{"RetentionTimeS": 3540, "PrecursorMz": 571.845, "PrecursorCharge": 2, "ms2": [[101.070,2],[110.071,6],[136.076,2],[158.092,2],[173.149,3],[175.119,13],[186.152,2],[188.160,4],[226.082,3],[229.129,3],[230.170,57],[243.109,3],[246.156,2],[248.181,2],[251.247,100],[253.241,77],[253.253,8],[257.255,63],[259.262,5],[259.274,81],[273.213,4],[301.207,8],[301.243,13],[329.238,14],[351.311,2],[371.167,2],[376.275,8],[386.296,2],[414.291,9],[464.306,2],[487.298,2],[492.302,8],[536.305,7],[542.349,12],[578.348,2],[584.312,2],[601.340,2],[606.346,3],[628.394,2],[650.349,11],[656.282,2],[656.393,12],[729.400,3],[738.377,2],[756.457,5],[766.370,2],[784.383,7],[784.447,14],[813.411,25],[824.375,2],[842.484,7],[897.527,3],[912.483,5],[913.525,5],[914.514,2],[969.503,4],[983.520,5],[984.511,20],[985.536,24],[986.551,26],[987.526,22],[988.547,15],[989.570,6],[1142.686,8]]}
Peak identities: Q immonium = 101.070, y1-NH3 = 158.092, y1 = 175.119, y2-NH3 = 229.129, tag ion = 230.170, y2 = 246.156, a1 = 273.213, b1 = 301.207, a2 = 386.296, b2 = 414.291, y4 = 487.298, b3 = 542.349, y5-NH3 = 584.312, y5 = 601.340, a4 = 628.394, b4 = 656.393, y6 = 729.400, a5 = 756.457, b5 = 784.447, y7 = 842.484, b6 = 897.527, precursor = 1142.686
Proposed sequence: (+229.16)-ALQNQIAR (highly likely)
PTMs: a TMT 6/10/11-plex tag on the N-terminus | Chemical formula: C46[13C]4H88N15[15N]O14 | Calculated monoisotopic mass: 1141.6770 Da | Backbone bonds with an ion: 7 of 7 | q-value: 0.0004 | Residues whose order the peaks leave open: none

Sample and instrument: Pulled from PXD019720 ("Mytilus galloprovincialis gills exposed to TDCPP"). The sample was sourced from Mytilus galloprovincialis. Conditions of this sample: run type: fraction series; material: gills; mixed conditions: control, solvent control (acetone) and TDCPP 10 µg/L at 7 and 28 days; extract: high pH reversed-phase peptide fraction; fraction: fraction 5. Protein digestion was performed with trypsin. Mass spectrometer used: LTQ Orbitrap Elite.